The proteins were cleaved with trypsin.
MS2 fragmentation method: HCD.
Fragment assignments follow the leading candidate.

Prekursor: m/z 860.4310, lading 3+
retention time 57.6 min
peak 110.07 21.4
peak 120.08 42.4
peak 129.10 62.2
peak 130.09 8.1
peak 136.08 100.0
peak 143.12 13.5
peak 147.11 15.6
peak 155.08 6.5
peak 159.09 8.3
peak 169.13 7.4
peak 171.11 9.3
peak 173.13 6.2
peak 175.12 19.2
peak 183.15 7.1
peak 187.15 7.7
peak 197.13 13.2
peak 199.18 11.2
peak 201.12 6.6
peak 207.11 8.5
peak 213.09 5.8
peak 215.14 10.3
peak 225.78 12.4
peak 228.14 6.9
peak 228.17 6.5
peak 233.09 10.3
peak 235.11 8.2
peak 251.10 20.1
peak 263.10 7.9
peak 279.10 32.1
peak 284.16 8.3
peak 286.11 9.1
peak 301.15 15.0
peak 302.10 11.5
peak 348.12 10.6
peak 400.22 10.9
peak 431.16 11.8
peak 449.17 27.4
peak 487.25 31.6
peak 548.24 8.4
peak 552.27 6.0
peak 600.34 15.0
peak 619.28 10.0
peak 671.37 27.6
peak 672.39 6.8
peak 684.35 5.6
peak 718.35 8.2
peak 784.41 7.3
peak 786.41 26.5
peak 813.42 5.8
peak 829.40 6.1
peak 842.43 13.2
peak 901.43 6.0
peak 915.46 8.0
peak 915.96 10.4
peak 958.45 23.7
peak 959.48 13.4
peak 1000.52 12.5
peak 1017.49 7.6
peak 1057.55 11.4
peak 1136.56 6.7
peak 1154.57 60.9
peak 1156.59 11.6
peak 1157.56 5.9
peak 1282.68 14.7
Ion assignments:
- immonium Y, 136.08
- y1-H2O, 129.10
- immonium F, 120.08
- b2, 279.10
- y5, 487.25
- b4-H2O, 449.17
- a2, 251.10
- y1, 147.11
- y6, 600.34
- y3, 301.15
- y20^2, 1000.52
- y4, 400.22
- b3-H2O, 348.12
- y18^2 M+1, 915.96
- b6-H2O, 619.28
- b13-H2O^2, 718.35
- y1-NH3, 130.09
- y18^2, 915.46
- y16^2, 784.41
ID: YDSTLGIFDVDVKPVGTDGISVD[-18.0106]GK
Chance of being right: 40%
Other possibilities: something else 60%
Observed mass: 2578.271 Da